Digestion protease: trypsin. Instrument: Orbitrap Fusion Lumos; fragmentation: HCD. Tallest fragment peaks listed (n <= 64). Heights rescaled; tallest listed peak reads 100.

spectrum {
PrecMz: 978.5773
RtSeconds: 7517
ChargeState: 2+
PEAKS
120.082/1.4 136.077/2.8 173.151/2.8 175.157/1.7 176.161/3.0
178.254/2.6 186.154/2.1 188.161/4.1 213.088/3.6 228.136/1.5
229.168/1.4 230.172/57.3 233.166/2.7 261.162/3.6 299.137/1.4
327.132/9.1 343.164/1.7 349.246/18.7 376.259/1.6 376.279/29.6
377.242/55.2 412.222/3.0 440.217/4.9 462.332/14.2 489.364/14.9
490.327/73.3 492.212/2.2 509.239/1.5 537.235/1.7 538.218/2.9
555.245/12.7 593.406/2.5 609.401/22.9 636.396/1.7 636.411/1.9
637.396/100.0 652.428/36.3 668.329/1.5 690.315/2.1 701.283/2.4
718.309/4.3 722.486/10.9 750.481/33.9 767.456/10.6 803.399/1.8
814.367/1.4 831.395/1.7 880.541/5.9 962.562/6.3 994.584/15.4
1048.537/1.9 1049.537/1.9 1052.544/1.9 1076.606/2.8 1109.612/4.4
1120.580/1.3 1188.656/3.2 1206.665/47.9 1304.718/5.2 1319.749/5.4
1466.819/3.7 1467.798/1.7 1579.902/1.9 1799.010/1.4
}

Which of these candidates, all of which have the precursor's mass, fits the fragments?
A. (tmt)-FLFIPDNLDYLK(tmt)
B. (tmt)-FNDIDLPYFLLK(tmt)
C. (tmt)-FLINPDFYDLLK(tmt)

A - (tmt)-FLFIPDNLDYLK(tmt).

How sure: confident
Ions assigned:
- 637.396: b3
- 490.327: b2
- 230.172: cleaved tag
- 377.242: b1
- 1206.665: y8
- 652.428: y3
- 750.481: b4
- 376.279: y1
- 609.401: a3
- 349.246: a1
- 994.584: y6
- 489.364: y2
- 462.332: a2
- 555.245: int. PDNLD
- 722.486: a4
- 767.456: y4
- 327.132: int. PDN
- 962.562: b6
- 880.541: y5
- 1319.749: y9
- 1304.718: b9
- 440.217: int. IPDN
- 1109.612: y7
- 718.309: int. PDNLDY
- 1466.819: y10
- 261.162: int. LF
- 213.088: int. PD
- 1188.656: y8-H2O
- 1076.606: b7
- 136.077: immonium Y
- 233.166: int. LF-CO
- 1579.902: y11
- 343.164: int. DNL
- 228.136: int. NL
- 120.082: immonium F